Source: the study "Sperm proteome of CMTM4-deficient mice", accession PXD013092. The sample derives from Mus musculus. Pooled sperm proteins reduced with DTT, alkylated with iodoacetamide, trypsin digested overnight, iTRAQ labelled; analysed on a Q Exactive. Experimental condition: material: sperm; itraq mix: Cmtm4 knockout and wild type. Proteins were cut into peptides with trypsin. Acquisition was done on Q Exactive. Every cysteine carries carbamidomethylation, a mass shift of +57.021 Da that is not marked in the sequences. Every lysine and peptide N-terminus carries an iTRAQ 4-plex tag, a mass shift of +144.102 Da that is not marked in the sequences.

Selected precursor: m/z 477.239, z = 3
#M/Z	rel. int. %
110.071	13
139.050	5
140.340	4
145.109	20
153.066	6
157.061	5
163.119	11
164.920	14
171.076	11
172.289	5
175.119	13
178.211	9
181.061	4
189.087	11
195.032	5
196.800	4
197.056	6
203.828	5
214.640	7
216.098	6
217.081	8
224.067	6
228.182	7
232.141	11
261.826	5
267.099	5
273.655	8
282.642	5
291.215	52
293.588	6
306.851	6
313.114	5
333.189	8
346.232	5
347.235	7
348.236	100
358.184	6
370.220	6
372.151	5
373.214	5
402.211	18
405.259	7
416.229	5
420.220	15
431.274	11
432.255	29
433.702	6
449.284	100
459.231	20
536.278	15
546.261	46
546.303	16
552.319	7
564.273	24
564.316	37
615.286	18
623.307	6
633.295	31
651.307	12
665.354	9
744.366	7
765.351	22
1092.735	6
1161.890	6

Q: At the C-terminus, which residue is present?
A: Residue: lysine (K).

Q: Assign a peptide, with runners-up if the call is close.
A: STSGSSNTDTGK
Estimated confidence: 99%

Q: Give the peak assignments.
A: y1 (291.215) | y2 (348.236) | y3 (449.284) | y4 (564.316) | y5 (665.354) | b1 (232.141) | b2 (333.189) | b3 (420.220) | b5 (564.273) | b6 (651.307) | b7 (765.351) | y3-18 (431.274) | y3-17 (432.255) | y4-18 (546.303) | y4-18^2 (273.655) | b3-18 (402.211) | b4-18 (459.231) | b5-18 (546.261) | b6-18 (633.295) | a5 (536.278) | a6 (623.307) | int TS-18 (171.076) | int TS (189.087) | int NT (216.098) | int TD (217.081) | intact tag (145.109)

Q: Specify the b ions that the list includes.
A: b1, b2, b3, b5, b6 and b7.

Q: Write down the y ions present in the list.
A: y1, y2, y3, y4 and y5.